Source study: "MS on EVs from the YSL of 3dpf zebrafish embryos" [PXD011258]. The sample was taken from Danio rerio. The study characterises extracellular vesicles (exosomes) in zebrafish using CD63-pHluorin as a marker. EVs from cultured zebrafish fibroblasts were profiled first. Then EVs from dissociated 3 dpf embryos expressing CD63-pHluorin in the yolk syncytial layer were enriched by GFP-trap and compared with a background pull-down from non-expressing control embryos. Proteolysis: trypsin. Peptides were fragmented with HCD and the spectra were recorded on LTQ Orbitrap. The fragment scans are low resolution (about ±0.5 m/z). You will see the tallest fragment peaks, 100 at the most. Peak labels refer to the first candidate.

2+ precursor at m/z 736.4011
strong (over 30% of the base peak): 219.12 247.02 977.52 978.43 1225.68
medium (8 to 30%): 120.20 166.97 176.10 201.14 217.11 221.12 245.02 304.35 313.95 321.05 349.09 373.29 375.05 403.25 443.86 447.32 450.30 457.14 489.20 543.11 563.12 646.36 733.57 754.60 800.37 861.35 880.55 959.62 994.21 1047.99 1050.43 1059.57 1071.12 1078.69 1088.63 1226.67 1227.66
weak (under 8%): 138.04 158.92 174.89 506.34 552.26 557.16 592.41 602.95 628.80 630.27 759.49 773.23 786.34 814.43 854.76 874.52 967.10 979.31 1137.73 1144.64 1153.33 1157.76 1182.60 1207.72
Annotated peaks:
y1 +R 174.89
y3 +LS 375.05
y6 +ALS 646.36
y7 +S 733.57
y8 +F 880.55
y9 +P 977.52
y9++ 489.20
y10 +T 1078.69
y11 +F 1225.68
b2 +FV 247.02
b5 +FTP 592.41
y9-H2O 959.62
y11-H2O 1207.72
a2 219.12
a11 1182.60
y9 isotope 978.43
y11 isotope 1226.67
Assignment: FVFTPFSALSLSR
Match confidence: almost certain
Monoisotopic mass: 1470.7871 Da
Intensity explained: 47%
Backbone bonds with an ion: 8 of 12
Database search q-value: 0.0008
From protein: Uncharacterized protein si:ch211-183d21.1 (si:ch211-183d21.1, A0AC58ISJ4)
Position in protein: 716-728
Protein's organism: Danio rerio
Measured neutral mass: 1470.788 Da
Stretches of unproven order: F1-V2, A8-S10, L11-S12